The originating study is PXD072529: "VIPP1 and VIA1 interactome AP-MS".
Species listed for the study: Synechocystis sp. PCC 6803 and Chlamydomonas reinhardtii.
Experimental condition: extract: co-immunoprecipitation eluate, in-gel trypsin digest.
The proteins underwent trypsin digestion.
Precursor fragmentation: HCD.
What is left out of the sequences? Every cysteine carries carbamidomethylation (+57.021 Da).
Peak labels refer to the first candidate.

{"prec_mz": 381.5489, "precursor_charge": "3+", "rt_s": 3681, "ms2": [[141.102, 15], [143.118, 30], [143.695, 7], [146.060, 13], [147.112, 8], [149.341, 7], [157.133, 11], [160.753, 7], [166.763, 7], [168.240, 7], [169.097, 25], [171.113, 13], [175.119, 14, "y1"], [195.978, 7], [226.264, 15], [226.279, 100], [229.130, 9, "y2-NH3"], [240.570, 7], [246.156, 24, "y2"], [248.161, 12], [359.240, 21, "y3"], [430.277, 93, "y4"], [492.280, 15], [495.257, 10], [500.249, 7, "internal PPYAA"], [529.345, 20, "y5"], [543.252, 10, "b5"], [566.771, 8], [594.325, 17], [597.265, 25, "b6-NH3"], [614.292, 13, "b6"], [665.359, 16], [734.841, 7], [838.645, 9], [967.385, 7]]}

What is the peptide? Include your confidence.
NPPYAAVALAR (0.99)

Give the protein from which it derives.
glutamate--tRNA ligase (CHLRE_11g467547v5, A8JF35, Chlamydomonas reinhardtii), residues 11 to 21.

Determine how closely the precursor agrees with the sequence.
The theoretical m/z is 381.5487, which gives an error of +0.4 ppm.

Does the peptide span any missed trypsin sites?
Count: 0.